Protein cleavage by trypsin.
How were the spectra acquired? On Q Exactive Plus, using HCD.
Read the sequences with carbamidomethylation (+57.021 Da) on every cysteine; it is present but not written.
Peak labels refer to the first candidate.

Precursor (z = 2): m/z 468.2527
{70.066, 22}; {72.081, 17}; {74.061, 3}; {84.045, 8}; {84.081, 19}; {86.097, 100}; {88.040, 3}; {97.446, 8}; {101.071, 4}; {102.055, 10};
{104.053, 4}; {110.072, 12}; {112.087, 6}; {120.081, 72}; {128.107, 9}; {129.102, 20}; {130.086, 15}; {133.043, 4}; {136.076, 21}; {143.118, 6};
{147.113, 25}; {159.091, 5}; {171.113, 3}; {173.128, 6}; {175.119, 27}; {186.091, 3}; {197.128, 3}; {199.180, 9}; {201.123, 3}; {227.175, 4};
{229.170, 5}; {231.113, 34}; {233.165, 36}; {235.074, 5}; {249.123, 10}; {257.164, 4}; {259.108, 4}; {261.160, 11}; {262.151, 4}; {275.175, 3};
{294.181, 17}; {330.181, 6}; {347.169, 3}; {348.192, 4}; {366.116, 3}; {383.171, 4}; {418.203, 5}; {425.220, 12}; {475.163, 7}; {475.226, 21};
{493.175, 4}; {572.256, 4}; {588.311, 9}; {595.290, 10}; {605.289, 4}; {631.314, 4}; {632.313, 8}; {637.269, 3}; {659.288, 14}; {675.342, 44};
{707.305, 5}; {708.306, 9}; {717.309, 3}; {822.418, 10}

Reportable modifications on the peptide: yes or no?
None to report.

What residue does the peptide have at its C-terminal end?
Arginine, symbol R.

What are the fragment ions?
175.119  y1
347.169  y3
418.203  y4
475.226  y5
588.311  y6
675.342  y7
822.418  y8
261.160  b2
348.192  b3
330.181  b3-H2O
233.165  a2
143.118  int. LG-CO
171.113  int. LG
173.128  int. SL-CO
201.123  int. SL
86.097  immonium L/I
88.040  immonium D
112.087  immonium R-NH3
120.081  immonium F

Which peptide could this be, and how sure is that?
LFSLGAGDR
Reliability: confident, 99%

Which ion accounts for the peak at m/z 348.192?
It is b3 at m/z 348.192: the first 3 residues (LFS), charge 1+.

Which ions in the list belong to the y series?
y1, y3, y4, y5, y6, y7 and y8.